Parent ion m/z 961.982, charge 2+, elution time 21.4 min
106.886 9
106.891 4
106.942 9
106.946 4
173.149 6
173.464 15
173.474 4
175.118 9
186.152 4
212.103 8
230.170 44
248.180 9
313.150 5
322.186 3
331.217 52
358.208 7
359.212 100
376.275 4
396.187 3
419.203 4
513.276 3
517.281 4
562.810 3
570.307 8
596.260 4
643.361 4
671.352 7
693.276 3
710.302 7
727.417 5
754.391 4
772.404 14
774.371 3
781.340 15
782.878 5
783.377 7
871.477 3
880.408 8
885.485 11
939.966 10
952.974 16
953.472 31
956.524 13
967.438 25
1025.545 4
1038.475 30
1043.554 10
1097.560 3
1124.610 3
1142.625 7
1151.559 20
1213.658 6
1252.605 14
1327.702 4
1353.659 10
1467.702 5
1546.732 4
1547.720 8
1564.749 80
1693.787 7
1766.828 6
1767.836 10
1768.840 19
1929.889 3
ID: [TMT6plex]-EPNTTLASVANC[Carbamidomethyl]NFR, firm
Modifications: a TMT 6/10/11-plex tag on the N-terminus and carbamidomethylation on C12 | Bond coverage: 13 of 14 | Source protein: WSC domain-containing protein (CTHT_0037010, G0S7P0) | Organism: Chaetomium thermophilum | Neutral mass: 1921.949 Da
Assigned peaks: 175.118 [y1], 322.186 [y2], 596.260 [y4], 710.302 [y5], 781.340 [y6], 880.408 [y7], 967.438 [y8], 1038.475 [y9], 1151.559 [y10], 1252.605 [y11], 1353.659 [y12], 1467.702 [y13], 1564.749 [y14], 782.878 [y14 2+], 359.212 [b1], 570.307 [b3], 671.352 [b4], 772.404 [b5], 885.485 [b6], 956.524 [b7], 1043.554 [b8], 1142.625 [b9], 1213.658 [b10], 1327.702 [b11], 419.203 [y3-NH3], 693.276 [y5-NH3], 1546.732 [y14-H2O], 1547.720 [y14-NH3], 774.371 [y14-NH3 2+], 754.391 [b5-H2O], 1025.545 [b8-H2O], 1124.610 [b9-H2O], 331.217 [a1], 643.361 [a4], 952.974 [precursor-H2O 2+], 953.472 [precursor-NH3 2+], 212.103 [PN internal], 313.150 [PNT internal], 230.170 [intact tag], 783.377 [y14 2+ M+1]

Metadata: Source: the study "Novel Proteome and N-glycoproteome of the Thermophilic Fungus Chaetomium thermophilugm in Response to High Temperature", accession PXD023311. Species sampled: Thermochaetoides thermophila. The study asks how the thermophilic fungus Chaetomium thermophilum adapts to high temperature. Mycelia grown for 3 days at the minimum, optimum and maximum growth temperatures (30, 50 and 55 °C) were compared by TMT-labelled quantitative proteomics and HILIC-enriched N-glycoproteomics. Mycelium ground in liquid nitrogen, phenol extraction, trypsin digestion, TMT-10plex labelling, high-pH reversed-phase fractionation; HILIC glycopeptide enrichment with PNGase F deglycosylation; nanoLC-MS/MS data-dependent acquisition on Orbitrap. The sample: strain: CGMCC 3.17990; material: mycelium; medium: CCM medium; time: 3 days growth; temperature: 30, 50 and 55 °C mixed in one TMT set; fraction: 9. The digest was prepared with trypsin. Data were collected with HCD fragmentation on Q Exactive Plus.